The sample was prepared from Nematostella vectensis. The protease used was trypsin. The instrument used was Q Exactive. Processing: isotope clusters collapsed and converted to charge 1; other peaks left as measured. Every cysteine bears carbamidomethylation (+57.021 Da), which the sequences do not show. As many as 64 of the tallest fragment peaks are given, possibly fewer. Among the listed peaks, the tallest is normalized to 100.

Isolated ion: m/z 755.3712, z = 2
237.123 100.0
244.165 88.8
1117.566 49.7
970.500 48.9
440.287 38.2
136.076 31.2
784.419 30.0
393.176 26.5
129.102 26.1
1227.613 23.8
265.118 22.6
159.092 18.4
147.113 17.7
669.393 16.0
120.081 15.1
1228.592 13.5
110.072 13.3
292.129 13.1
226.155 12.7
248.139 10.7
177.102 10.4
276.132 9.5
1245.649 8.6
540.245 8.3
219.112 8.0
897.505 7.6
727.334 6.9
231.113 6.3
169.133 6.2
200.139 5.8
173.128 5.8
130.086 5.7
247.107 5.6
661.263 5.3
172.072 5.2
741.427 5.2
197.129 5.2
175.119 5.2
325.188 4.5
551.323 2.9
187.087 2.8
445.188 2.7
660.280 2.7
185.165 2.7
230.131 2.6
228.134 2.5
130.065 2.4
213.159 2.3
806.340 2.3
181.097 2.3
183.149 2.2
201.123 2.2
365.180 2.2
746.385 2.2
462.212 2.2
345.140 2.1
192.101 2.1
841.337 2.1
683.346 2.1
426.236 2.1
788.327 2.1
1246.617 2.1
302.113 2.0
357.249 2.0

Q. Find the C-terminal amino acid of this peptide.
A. K, lysine.

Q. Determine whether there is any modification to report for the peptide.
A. No modification to report.

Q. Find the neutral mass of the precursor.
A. 1508.728 Da = 2 × (m/z − 1.00728).

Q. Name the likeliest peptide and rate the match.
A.
#1 TYQFWDTQPVPK	99%

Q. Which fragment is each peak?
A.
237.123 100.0 a2
244.165 88.8 y2
1117.566 49.7 y9
970.500 48.9 y8
440.287 38.2 y4
136.076 31.2 immonium Y
784.419 30.0 y7
393.176 26.5 b3
129.102 26.1 y1-H2O
1227.613 23.8 y10-H2O
265.118 22.6 b2
159.092 18.4 immonium W
147.113 17.7 y1
669.393 16.0 y6
120.081 15.1 immonium F
1228.592 13.5 y10-NH3
110.072 13.3 none
292.129 13.1 internal YQ
226.155 12.7 y2-H2O
248.139 10.7 internal QF-CO
177.102 10.4 none
276.132 9.5 internal QF
1245.649 8.6 none
540.245 8.3 b4
219.112 8.0 none
897.505 7.6 none
727.334 6.9 none
231.113 6.3 none
169.133 6.2 internal PV-CO
200.139 5.8 none
173.128 5.8 none
130.086 5.7 y1-NH3
247.107 5.6 b2-H2O
661.263 5.3 none
172.072 5.2 none
741.427 5.2 none
197.129 5.2 internal PV
175.119 5.2 none
325.188 4.5 internal QPV
551.323 2.9 y5-NH3
187.087 2.8 none
445.188 2.7 none
660.280 2.7 none
185.165 2.7 none
230.131 2.6 none
228.134 2.5 none
130.065 2.4 none
213.159 2.3 none
806.340 2.3 none
181.097 2.3 none
183.149 2.2 none
201.123 2.2 none
365.180 2.2 a3
746.385 2.2 none
462.212 2.2 internal QFW
345.140 2.1 internal DTQ
192.101 2.1 none
841.337 2.1 none
683.346 2.1 none
426.236 2.1 internal TQPV
788.327 2.1 none
1246.617 2.1 none
302.113 2.0 internal WD
357.249 2.0 none

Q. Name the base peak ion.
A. The signal at m/z 237.123 is annotated a2: the first 2 residues (TY), charge 1+, minus CO.

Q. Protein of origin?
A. Glycylpeptide N-tetradecanoyltransferase (NEMVEDRAFT_v1g172911, A7SPM6), residues 121 to 132.

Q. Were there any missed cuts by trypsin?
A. Zero.

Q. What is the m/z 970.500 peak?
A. It is y8 at m/z 970.500: the last 8 residues (WDTQPVPK), charge 1+.